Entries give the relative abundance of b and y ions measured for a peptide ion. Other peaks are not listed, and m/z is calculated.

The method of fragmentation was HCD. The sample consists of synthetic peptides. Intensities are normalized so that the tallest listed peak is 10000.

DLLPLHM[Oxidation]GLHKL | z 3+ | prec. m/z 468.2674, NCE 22
531.300=10000 (y9++)
587.842=6699 (y10++)
229.118=2800 (b2+)
342.202=600 (b3+)
426.231=300 (y7++)
482.773=200 (y8++)
260.197=100 (y2+)

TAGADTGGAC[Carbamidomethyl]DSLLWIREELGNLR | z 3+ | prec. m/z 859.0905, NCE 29
1030.023=10000 (y18++)
1080.547=6592 (y19++)
1138.060=5454 (y20++)
1001.512=4546 (y17++)
799.954=4431 (y13++)
230.114=4092 (b3+)
1202.090=3865 (y22++)
937.483=3635 (y15++)
173.092=2842 (b2+)
973.002=2159 (y16++)
857.468=1364 (y14++)
416.178=1136 (b5+)
301.151=1023 (b4+)
643.354=1023 (y10++)
1173.579=1023 (y21++)
699.896=795 (y11++)
175.119=682 (y1+)
572.352=682 (y5+)
517.225=454 (b6+)
756.438=454 (y12++)
493.773=341 (y8++)
550.315=341 (y9++)
701.394=341 (y6+)
574.247=227 (b7+)
1237.608=227 (y23++)
288.203=114 (y2+)
459.267=114 (y4+)

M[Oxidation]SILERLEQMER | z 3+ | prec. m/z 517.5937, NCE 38
602.311=10000 (y9++)
175.119=4099 (y1+)
545.769=3899 (y8++)
658.853=3799 (y10++)
702.369=3201 (y11++)
481.248=1600 (y7++)
235.075=900 (b2+)
805.387=900 (y6+)
563.261=800 (y4+)
692.303=800 (y5+)
348.159=600 (b3+)
435.202=500 (y3+)
304.162=400 (y2+)

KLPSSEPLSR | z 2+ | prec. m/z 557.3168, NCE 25
436.727=10000 (y8++)
872.447=8999 (y8+)
242.186=2500 (b2+)
493.269=1801 (y9++)
472.288=700 (y4+)
985.531=700 (y9+)
775.394=600 (y7+)
688.362=400 (y6+)
601.330=200 (y5+)
642.346=100 (b6+)

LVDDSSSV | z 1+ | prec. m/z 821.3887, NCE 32
213.160=10000 (b2+)
443.214=5601 (b4+)
328.187=5098 (b3+)
530.246=3601 (b5+)
205.118=3101 (y2+)
292.150=1801 (y3+)
704.310=1100 (b7+)
494.209=800 (y5+)
609.236=700 (y6+)
379.182=600 (y4+)
118.086=400 (y1+)

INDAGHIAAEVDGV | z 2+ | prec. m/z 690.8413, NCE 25
992.480=10000 (b10+)
1091.548=8101 (b11+)
290.135=7202 (y3+)
603.791=5698 (b12++)
175.108=5601 (y2+)
496.743=4600 (b10++)
863.437=3799 (b9+)
792.400=3501 (b8+)
632.302=3201 (b13++)
1206.575=3201 (b12+)
721.363=2900 (b7+)
228.134=2500 (b2+)
389.203=2400 (y4+)
118.086=1899 (y1+)
546.278=1801 (b11++)
608.279=1500 (b6+)
1263.596=1500 (b13+)
343.161=1400 (b3+)
1153.548=1300 (y12+)
518.246=1000 (y5+)
589.283=900 (y6+)
414.198=500 (b4+)
1267.591=500 (y13+)
660.320=400 (y7+)
967.484=400 (y10+)
1038.521=400 (y11+)
432.222=300 (b9++)
634.299=200 (y13++)
773.404=200 (y8+)
910.463=100 (y9+)

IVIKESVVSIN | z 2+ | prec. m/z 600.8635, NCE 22
868.550=10000 (b8+)
955.582=9702 (b9+)
133.061=7002 (y1+)
478.295=4800 (b9++)
1068.666=4299 (b10+)
988.567=4199 (y9+)
333.177=4099 (y3+)
213.160=3799 (b2+)
246.145=3301 (y2+)
769.482=3201 (b7+)
432.245=2100 (y4+)
534.837=1100 (b10++)
434.779=900 (b8++)
670.413=900 (b6+)
875.483=900 (y8+)
326.244=600 (b3+)
531.314=600 (y5+)
583.381=600 (b5+)
494.787=400 (y9++)
454.339=300 (b4+)
1087.636=300 (y10+)
544.322=200 (y10++)
618.346=100 (y6+)
747.388=100 (y7+)

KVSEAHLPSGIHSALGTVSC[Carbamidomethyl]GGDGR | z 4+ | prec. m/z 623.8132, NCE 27
708.273=10000 (y7+)
461.210=7500 (y5+)
621.241=6099 (y6+)
843.452=4199 (b17++)
864.410=3799 (y18++)
354.640=2900 (y7++)
311.124=2500 (y6++)
383.216=2500 (b7++)
765.425=2500 (b7+)
652.341=2100 (b6+)
232.140=2000 (y2+)
624.671=2000 (b19+++)
892.986=1899 (b18++)
965.411=1899 (y10+)
326.674=1600 (b6++)
764.418=1600 (b15++)
472.253=1400 (b14+++)
528.955=1400 (b16+++)
509.947=1300 (b15+++)
562.637=1200 (b17+++)
614.304=1100 (y19+++)
707.875=1100 (b14++)
175.119=1000 (y1+)
792.928=1000 (b16++)
936.502=1000 (b19++)
807.341=900 (y8+)
448.574=800 (b13+++)
628.841=800 (b12++)
404.189=700 (y4+)
908.389=600 (y9+)
595.660=400 (b18+++)
755.694=400 (y23+++)
772.368=400 (y16++)
788.717=400 (y24+++)
444.245=300 (b4+)
515.282=300 (b5+)
683.669=300 (y21+++)
1236.564=300 (y13+)

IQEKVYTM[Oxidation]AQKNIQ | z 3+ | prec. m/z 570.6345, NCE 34
147.076=10000 (y1+)
242.150=4800 (b2+)
502.298=3000 (y4+)
701.394=2700 (y6+)
260.160=2300 (y2+)
725.872=1801 (b12++)
371.193=1700 (b3+)
598.356=1700 (b5+)
630.357=1700 (y5+)
1112.541=1200 (y9+)
949.477=1000 (y8+)
848.429=900 (y7+)
761.419=800 (b6+)
734.877=700 (y12++)
499.287=600 (b4+)
1080.539=600 (b9+)
540.773=500 (b9++)
798.906=500 (y13++)
862.467=500 (b7+)
1208.598=500 (b10+)
1211.609=500 (y10+)
374.203=400 (y3+)
606.308=400 (y10++)
670.356=400 (y11++)
475.242=300 (y8++)
782.414=300 (b13++)
505.255=200 (b8++)
668.850=200 (b11++)

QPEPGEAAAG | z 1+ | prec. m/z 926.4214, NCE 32
355.161=10000 (b3+)
572.267=9668 (y7+)
226.119=1000 (b2+)
701.310=667 (y8+)
638.278=555 (b6+)
780.352=555 (b8+)
709.315=444 (b7+)
452.214=333 (b4+)

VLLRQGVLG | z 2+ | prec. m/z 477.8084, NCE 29
766.493=10000 (b7+)
189.123=4500 (y2+)
742.457=4500 (y7+)
667.425=2500 (b6+)
213.160=1899 (b2+)
383.750=1200 (b7++)
629.373=800 (y6+)
855.541=800 (y8+)
334.216=600 (b6++)
482.345=400 (b4+)
440.292=300 (b8++)
428.274=200 (y8++)
610.404=200 (b5+)
879.577=100 (b8+)

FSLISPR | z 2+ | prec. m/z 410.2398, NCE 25
585.372=10000 (y5+)
472.288=8301 (y4+)
672.404=7100 (y6+)
359.204=5898 (y3+)
235.108=3201 (b2+)
293.190=700 (y5++)
272.172=600 (y2+)
348.192=600 (b3+)
175.119=300 (y1+)

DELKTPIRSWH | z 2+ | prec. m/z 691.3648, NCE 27
795.426=10000 (y6+)
896.474=7700 (y7+)
156.077=7598 (y1+)
569.330=4700 (y9++)
245.077=4399 (b2+)
587.304=3101 (b5+)
512.788=2900 (y8++)
633.851=2500 (y10++)
1226.653=2400 (b10+)
358.161=2200 (b3+)
1024.569=1600 (y8+)
486.256=1300 (b4+)
613.830=800 (b10++)
585.289=600 (y4+)
429.188=400 (y3+)
448.741=400 (y7++)
1137.653=400 (y9+)
342.156=300 (y2+)
398.217=300 (y6++)
953.541=300 (b8+)